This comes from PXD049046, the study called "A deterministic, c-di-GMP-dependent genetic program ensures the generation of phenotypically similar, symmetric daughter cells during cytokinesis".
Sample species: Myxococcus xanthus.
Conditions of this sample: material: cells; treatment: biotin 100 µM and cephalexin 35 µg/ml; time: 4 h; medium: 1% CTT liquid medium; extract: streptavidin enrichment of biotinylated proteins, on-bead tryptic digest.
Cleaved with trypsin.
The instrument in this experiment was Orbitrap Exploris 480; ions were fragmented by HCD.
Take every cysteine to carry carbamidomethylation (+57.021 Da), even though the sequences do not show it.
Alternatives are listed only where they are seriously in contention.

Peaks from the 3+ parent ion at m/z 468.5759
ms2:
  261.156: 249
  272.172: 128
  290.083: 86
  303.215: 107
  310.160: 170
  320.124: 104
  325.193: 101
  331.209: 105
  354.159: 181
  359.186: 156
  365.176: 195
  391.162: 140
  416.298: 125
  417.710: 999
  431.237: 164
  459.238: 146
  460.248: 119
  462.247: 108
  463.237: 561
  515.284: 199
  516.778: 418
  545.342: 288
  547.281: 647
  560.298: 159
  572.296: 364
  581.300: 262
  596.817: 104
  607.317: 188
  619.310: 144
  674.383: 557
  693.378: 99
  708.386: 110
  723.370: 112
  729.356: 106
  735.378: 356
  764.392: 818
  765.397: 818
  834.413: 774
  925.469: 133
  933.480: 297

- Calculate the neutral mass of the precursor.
  Neutral mass: 1402.706 Da; formula: (m/z − 1.00728) × 3.

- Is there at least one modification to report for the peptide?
  No modification to report.

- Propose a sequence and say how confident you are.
  EIEVVCEEIKR
Match confidence: almost certain, 99%
Not ruled out: none

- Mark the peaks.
  y2+ (303.215), y3+ (416.298), y4+ (545.342), y5+ (674.383), y6+ (834.413), y6++ (417.710), y7+ (933.480), y8++ (516.778), y9++ (581.300), y9-H2O++ (572.296), int. CE (290.083)

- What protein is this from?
  Peptidase M16 (BHS09_05870, A0AAE6FWR2), residues 186 to 196 (other genes whose proteins hold it: 1).

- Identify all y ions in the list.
  y2, y3, y4, y5, y6, y7, y8 and y9.

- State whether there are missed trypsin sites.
  1 in total, after K10.